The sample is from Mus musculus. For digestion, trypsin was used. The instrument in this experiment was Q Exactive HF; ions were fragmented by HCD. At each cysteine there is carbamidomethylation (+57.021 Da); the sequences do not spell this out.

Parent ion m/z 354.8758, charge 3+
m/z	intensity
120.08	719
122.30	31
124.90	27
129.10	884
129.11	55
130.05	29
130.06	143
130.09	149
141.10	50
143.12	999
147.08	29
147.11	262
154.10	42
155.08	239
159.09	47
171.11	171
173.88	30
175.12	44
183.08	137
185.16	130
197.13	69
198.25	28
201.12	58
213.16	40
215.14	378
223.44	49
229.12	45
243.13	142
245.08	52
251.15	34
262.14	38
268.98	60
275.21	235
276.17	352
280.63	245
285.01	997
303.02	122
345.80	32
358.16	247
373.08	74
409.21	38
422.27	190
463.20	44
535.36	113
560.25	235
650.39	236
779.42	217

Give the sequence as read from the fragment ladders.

The precursor ion (m/z 354.8758, charge 3+) has a neutral mass of 1061.606 Da.

For the y series, read from the C-terminus and start from water plus a proton (19.018):
y1 147.11: +128.09 = K
y2 275.21: +128.10 = K
y3 422.27: +147.06 = F
y4 535.36: +113.09 = L/I
y5 650.39: +115.03 = D
y6 779.42: +129.03 = E
From the last y ion to the whole peptide (MH+): 283.19 = a gap, not read here

These singly charged ions give only part of the sequence: [283.19 Da]EDLFKK. L stands for leucine or isoleucine, which have the same mass.

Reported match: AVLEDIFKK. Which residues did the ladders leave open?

The gap of 283.19 is AVL, calculated 283.190.
Its calculated mass is 1061.612 Da, and the precursor gives 1061.606.

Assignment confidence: 0.99
Fragment matches:
mz,ion
120.08,imm. F
129.10,y1-H2O
130.09,y1-NH3
143.12,a2
147.11,y1
171.11,b2
275.21,y2
358.16,internal LED
422.27,y3
535.36,y4
650.39,y5
779.42,y6